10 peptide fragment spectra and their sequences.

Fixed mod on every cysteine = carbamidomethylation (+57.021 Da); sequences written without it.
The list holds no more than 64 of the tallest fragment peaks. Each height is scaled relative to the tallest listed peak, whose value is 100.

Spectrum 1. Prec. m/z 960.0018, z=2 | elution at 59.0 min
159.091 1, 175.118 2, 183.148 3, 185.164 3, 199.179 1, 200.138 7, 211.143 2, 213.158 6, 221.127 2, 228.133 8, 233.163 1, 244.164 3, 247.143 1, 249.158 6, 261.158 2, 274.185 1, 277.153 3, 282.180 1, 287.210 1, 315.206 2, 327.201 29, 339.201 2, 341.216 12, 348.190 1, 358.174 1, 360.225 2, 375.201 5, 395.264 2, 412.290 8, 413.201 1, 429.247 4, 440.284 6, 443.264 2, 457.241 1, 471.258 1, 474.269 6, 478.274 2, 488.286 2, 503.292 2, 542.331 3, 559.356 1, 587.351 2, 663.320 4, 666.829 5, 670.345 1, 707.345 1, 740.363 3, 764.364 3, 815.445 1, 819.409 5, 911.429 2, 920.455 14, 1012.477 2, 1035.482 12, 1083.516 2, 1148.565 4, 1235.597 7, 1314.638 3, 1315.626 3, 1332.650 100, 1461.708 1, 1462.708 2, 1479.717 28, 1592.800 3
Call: VLNIFPSIDTGVCAASVR (prob. 0.99)
Modified residues: only the fixed ones
Formula: C84H139N23O26S
Explained intensity: 82%
Observed mass: 1917.989 Da
Order not fixed by the main ion series: V1-L2, G11-V12, A14-S16
Fragment matches: 175.118: y1, 185.164: a2, 200.138: int. LN-CO, 213.158: b2, 228.133: int. LN, 233.163: int. IF-CO, 261.158: int. IF, 274.185: y2, 327.201: b3, 341.216: int. LNI, 375.201: int. NIF, 412.290: a4, 413.201: int. PSID, 440.284: b4, 488.286: int. LNIF, 503.292: y5, 559.356: a5, 587.351: b5, 663.320: y6, 666.829: y13++, 740.363: y14++, 819.409: y8, 920.455: y9, 1035.482: y10, 1148.565: y11, 1235.597: y12, 1314.638: y13-H2O, 1315.626: y13-NH3, 1332.650: y13, 1461.708: y14-H2O, 1462.708: y14-H2O isotope, 1479.717: y14, 1592.800: y15

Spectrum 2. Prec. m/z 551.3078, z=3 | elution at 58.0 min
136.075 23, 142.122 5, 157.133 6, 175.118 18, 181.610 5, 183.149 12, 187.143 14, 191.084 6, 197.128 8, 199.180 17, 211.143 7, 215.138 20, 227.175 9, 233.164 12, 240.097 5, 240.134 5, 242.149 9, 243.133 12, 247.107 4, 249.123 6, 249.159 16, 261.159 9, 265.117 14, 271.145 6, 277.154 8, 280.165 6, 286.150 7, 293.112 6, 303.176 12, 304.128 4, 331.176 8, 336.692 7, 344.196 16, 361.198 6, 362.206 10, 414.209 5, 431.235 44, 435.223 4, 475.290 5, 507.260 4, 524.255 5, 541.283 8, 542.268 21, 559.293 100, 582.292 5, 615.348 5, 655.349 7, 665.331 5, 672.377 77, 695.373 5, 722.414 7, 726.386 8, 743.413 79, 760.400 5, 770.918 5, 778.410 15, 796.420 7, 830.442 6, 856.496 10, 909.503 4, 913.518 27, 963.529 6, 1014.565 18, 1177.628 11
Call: LTFLYTGLALQQQR (prob. 0.99)
Modified residues: none
Formula: C76H122N20O21
Explained intensity: 78%
Observed mass: 1650.902 Da
Order not fixed by the main ion series: L1-T2
Fragment matches: 136.075: imm. Y, 175.118: y1, 187.143: a2, 197.128: b2-H2O, 215.138: b2, 233.164: int. FL-CO, 242.149: int. LQ, 247.107: int. YT-H2O, 249.123: int. TF, 249.159: int. LY-CO, 261.159: int. FL, 265.117: int. YT, 277.154: int. LY, 286.150: y2-NH3, 303.176: y2, 336.692: y5++, 344.196: b3-H2O, 362.206: b3, 414.209: y3-NH3, 431.235: y3, 435.223: int. LYTG, 475.290: b4, 541.283: y4-H2O, 542.268: y4-NH3, 559.293: y4, 655.349: y5-NH3, 672.377: y5, 726.386: y6-NH3, 743.413: y6, 778.410: b7-H2O, 796.420: b7, 856.496: y7, 909.503: b8, 913.518: y8, 1014.565: y9, 1177.628: y10

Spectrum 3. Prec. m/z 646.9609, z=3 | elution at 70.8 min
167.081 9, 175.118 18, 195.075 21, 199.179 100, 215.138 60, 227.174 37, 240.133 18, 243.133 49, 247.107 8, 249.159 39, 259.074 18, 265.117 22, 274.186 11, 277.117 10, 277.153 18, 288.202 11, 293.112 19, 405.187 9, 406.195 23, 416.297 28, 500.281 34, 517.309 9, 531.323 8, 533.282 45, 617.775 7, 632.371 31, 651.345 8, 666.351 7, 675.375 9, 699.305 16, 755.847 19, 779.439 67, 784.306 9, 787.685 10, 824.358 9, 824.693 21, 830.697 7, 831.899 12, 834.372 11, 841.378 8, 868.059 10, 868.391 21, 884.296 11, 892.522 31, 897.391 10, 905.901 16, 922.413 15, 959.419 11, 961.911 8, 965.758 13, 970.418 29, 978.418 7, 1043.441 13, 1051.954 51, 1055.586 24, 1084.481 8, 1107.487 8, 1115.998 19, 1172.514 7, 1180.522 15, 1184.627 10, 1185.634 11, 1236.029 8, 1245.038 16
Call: EM(+15.99)DSEFEYLFTDLRK (prob. 0.99)
Modified residues: oxidation on M2
Formula: C86H127N19O30S
Explained intensity: 21%
Observed mass: 1937.861 Da
Order not fixed by the main ion series: E1-M2, D3-E5, L13-K15
Fragment matches: 259.074: b2-H2O, 416.297: y3, 531.323: y4, 632.371: y5, 666.351: y10++, 779.439: y6, 831.899: y13++, 884.296: b7, 892.522: y7, 1055.586: y8, 1184.627: y9, 1185.634: y9 isotope

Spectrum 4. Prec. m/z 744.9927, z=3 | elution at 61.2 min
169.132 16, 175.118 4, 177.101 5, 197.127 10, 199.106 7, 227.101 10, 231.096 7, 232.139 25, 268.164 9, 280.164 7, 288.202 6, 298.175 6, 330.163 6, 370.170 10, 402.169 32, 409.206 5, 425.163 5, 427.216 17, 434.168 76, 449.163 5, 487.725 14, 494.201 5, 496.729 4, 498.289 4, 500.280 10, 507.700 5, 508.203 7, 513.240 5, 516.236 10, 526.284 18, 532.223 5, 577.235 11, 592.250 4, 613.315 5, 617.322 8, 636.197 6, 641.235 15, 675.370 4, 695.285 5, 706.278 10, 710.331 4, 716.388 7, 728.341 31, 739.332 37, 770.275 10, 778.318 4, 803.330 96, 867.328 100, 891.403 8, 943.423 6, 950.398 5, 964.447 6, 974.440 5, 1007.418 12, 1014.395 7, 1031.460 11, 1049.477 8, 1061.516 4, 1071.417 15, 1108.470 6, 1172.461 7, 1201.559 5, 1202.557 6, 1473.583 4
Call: GLPVTEVSDYTGFPEM(+15.99)M(+15.99)DGR (prob. 0.99)
Modified residues: oxidation on M16 and oxidation on M17
Formula: C95H145N23O35S2
Explained intensity: 65%
Observed mass: 2231.956 Da
Order not fixed by the main ion series: G1-P3, V4-Y10, M17-D18
Fragment matches: 175.118: y1, 232.139: y2, 268.164: b3, 280.164: int. PVT-H2O, 298.175: int. PVT, 330.163: int. VTE, 402.169: y7-CH4SO++, 425.163: y7-H2O++, 427.216: int. PVTE, 434.168: y7++, 494.201: y4, 507.700: y8++, 526.284: int. PVTEV, 577.235: y5-CH4SO, 613.315: int. PVTEVS, 636.197: int. PEM(+15.99)M(+15.99)D, 641.235: y5, 706.278: y6-CH4SO, 770.275: y6, 803.330: y7-CH4SO, 867.328: y7, 950.398: y8-CH4SO, 1007.418: y9-CH4SO, 1014.395: y8, 1061.516: b10, 1071.417: y9, 1108.470: y10-CH4SO, 1172.461: y10, 1201.559: b12-H2O, 1202.557: b12-H2O isotope, 1473.583: y13-CH4SO

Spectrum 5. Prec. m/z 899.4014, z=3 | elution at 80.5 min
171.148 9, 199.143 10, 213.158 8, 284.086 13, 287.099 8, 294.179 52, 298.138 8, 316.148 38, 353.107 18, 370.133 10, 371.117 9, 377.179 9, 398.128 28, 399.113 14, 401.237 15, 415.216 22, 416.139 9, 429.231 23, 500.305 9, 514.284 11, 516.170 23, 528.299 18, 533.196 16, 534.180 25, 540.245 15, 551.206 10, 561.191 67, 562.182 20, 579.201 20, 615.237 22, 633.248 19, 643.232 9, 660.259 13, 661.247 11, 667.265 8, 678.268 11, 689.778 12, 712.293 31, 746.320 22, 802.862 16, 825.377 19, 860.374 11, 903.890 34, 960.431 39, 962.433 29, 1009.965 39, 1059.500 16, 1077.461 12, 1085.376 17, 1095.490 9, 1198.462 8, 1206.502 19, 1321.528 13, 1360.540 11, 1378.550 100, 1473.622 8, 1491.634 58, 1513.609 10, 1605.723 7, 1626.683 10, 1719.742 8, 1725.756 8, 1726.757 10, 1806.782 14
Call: EGDNYVVLSDILGDEDHLGDMDFK (prob. 0.99)
Modified residues: none
Formula: C116H174N28O44S
Explained intensity: 75%
Observed mass: 2695.182 Da
Order not fixed by the main ion series: E1-N4, G19-D20, M21-D22, F23-K24
Fragment matches: 171.148: int. VV-CO, 199.143: int. VV, 213.158: int. VL, 284.086: b3-H2O, 287.099: int. GDN, 294.179: y2, 298.138: int. LSD-H2O, 316.148: int. LSD, 377.179: int. NYV, 398.128: b4-H2O, 399.113: b4-NH3, 415.216: int. VLSD, 416.139: b4, 429.231: int. LSDI, 540.245: y4, 551.206: a5, 561.191: b5-H2O, 579.201: b5, 660.259: b6-H2O, 661.247: b6-NH3, 678.268: b6, 689.778: y12++, 712.293: y6, 746.320: y13++, 802.862: y14++, 825.377: y7, 860.374: y15++, 903.890: y16++, 960.431: y17++, 962.433: y8, 1009.965: y18++, 1059.500: y19++, 1077.461: y9, 1206.502: y10, 1321.528: y11, 1360.540: y12-H2O, 1378.550: y12, 1473.622: y13-H2O, 1491.634: y13, 1719.742: y15, 1806.782: y16

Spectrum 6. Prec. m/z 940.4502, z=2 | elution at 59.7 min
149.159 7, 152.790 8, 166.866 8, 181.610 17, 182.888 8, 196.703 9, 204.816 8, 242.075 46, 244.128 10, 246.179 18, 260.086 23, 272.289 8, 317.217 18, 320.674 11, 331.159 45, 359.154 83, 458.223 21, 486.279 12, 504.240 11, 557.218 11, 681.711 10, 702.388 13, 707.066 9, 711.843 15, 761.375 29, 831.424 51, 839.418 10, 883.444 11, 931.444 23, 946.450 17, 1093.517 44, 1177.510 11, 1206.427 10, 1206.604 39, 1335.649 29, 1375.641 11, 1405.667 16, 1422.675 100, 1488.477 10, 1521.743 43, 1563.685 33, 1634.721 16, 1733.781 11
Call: DSGVVSELFDERNDAVK (prob. 0.99)
Modified residues: none
Formula: C79H126N22O31
Explained intensity: 78%
Observed mass: 1878.886 Da
Order not fixed by the main ion series: D1-S2, R12-D14
Fragment matches: 242.075: b3-H2O, 244.128: int. SGV, 246.179: y2, 260.086: b3, 317.217: y3, 331.159: a4, 359.154: b4, 458.223: b5, 702.388: y6, 711.843: y12++, 761.375: y13++, 831.424: y7, 839.418: y15++, 931.444: parent-H2O++, 946.450: y8, 1093.517: y9, 1206.604: y10, 1335.649: y11, 1422.675: y12, 1521.743: y13, 1563.685: b14, 1634.721: b15, 1733.781: b16

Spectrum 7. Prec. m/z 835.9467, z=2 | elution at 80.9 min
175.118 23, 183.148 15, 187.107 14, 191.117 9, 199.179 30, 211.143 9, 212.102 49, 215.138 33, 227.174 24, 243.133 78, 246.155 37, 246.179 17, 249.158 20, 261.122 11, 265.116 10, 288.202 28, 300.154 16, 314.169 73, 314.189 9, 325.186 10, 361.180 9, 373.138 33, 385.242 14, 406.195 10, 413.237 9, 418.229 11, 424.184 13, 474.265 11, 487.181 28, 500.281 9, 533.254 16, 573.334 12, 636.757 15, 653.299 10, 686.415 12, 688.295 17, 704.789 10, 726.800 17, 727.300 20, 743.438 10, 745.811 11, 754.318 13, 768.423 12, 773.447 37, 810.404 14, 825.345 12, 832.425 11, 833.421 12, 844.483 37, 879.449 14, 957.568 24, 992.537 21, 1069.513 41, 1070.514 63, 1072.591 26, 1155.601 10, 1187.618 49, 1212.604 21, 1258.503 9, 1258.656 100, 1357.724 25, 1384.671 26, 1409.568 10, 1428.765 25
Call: IEAVADDLASLVLDAR (prob. 0.99)
Modified residues: none
Formula: C72H123N19O26
Explained intensity: 46%
Observed mass: 1669.879 Da
Order not fixed by the main ion series: I1-E2
Fragment matches: 175.118: y1, 215.138: a2, 243.133: b2, 246.155: y2, 300.154: int. EAV, 314.169: b3, 361.180: y3, 385.242: a4, 413.237: b4, 474.265: y4, 573.334: y5, 686.415: y6, 773.447: y7, 844.483: y8, 957.568: y9, 1072.591: y10, 1187.618: y11, 1258.656: y12, 1357.724: y13, 1428.765: y14

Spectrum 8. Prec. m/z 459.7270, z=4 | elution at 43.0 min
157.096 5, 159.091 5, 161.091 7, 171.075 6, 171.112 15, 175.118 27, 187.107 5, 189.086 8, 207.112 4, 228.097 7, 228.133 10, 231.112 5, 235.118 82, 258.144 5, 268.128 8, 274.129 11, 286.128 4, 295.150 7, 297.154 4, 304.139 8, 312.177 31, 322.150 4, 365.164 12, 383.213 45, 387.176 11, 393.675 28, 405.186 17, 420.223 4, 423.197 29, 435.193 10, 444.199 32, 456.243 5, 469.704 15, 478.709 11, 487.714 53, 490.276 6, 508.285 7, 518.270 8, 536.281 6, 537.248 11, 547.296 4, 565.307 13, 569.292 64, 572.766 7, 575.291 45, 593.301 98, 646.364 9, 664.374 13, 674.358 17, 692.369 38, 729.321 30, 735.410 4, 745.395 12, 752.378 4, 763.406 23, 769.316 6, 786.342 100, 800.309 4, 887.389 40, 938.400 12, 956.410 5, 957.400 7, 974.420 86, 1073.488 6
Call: HPSTIGVAVSTGCWAHR (prob. 0.99)
Modified residues: only the fixed ones
Formula: C79H122N26O23S
Explained intensity: 91%
Observed mass: 1834.879 Da
Order not fixed by the main ion series: H1-P2
Fragment matches: 157.096: int. GV, 159.091: imm. W, 161.091: int. ST-CO, 171.075: int. ST-H2O, 171.112: int. IG, 175.118: y1, 187.107: int. VS, 189.086: int. ST, 228.133: int. GVA, 235.118: b2, 258.144: int. AVS, 295.150: y2-NH3, 297.154: b6++, 304.139: b3-H2O, 312.177: y2, 322.150: b3, 365.164: y5++, 383.213: y3, 393.675: y6++, 405.186: b4-H2O, 423.197: b4, 435.193: y7-H2O++, 444.199: y7++, 456.243: int. PSTIG, 478.709: y8-H2O++, 487.714: y8++, 508.285: a5, 518.270: b5-H2O, 536.281: b5, 537.248: y9++, 565.307: a6, 569.292: y4, 572.766: y10++, 575.291: b6-H2O, 593.301: b6, 664.374: a7, 674.358: b7-H2O, 692.369: b7, 729.321: y5, 735.410: a8, 745.395: b8-H2O, 763.406: b8, 769.316: y6-NH3, 786.342: y6, 887.389: y7, 956.410: y8-H2O, 957.400: y8-NH3, 974.420: y8, 1073.488: y9

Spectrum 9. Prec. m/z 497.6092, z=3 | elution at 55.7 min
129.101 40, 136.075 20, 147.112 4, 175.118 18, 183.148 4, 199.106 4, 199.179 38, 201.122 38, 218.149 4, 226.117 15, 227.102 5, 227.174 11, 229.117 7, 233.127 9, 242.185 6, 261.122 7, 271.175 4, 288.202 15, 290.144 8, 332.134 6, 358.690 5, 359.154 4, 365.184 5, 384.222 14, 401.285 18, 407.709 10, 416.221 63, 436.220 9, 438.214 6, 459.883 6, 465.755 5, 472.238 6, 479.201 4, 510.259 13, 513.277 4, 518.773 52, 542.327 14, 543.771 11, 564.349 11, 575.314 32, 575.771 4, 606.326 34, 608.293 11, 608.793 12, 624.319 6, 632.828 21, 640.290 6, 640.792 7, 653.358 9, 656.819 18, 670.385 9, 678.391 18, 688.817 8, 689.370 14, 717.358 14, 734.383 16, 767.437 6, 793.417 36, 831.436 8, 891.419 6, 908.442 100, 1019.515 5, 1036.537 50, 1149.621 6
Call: ILDIKDDNYLLR (prob. 0.99)
Modified residues: none
Formula: C67H111N17O21
Explained intensity: 57%
Observed mass: 1489.806 Da
Order not fixed by the main ion series: none
Fragment matches: 136.075: imm. Y, 175.118: y1, 199.179: a2, 201.122: int. LD-CO, 227.174: b2, 229.117: int. LD, 242.185: int. IK, 271.175: y2-NH3, 288.202: y2, 359.154: int. KDD, 401.285: y3, 472.238: int. DIKD, 510.259: y8-NH3++, 518.773: y8++, 564.349: y4, 575.314: y9++, 624.319: y10-NH3++, 632.828: y10++, 678.391: y5, 689.370: y11++, 793.417: y6, 891.419: y7-NH3, 908.442: y7, 1019.515: y8-NH3, 1036.537: y8, 1149.621: y9

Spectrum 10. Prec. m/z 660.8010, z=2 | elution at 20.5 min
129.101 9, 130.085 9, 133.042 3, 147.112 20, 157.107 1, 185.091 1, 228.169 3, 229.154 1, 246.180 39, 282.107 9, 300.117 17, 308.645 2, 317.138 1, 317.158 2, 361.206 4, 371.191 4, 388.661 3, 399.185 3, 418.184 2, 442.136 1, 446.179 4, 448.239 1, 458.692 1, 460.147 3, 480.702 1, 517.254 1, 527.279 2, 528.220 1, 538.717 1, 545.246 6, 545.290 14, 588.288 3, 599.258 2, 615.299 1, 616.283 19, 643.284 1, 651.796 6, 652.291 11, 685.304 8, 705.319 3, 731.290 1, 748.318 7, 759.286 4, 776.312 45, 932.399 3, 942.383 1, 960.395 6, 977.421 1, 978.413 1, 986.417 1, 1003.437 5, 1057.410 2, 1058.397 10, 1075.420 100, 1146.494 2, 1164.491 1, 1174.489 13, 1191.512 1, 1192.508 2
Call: RCEVACPSDVK (prob. 0.99)
Modified residues: only the fixed ones
Formula: C52H89N17O19S2
Explained intensity: 92%
Observed mass: 1319.587 Da
Order not fixed by the main ion series: none
Fragment matches: 129.101: y1-H2O, 130.085: y1-NH3, 133.042: imm. C(cam), 147.112: y1, 185.091: int. PS, 228.169: y2-H2O, 229.154: y2-NH3, 246.180: y2, 282.107: int. PSD-H2O, 300.117: int. PSD, 308.645: b5++, 317.138: b2, 361.206: y3, 388.661: b6++, 399.185: int. PSDV, 418.184: a3, 446.179: b3, 448.239: y4, 460.147: int. CPSD, 480.702: b8++, 517.254: a4, 527.279: y5-H2O, 528.220: b4-NH3, 545.246: b4, 545.290: y5, 588.288: a5, 599.258: b5-NH3, 616.283: b5, 651.796: parent-H2O++, 652.291: parent-NH3++, 705.319: y6, 748.318: a6, 759.286: b6-NH3, 776.312: b6, 932.399: a8, 942.383: b8-H2O, 960.395: b8, 1057.410: b9-H2O, 1058.397: b9-NH3, 1075.420: b9, 1146.494: y10-H2O, 1164.491: y10, 1174.489: b10

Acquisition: The proteins underwent trypsin digestion. Data were collected with HCD fragmentation on Orbitrap Fusion Lumos.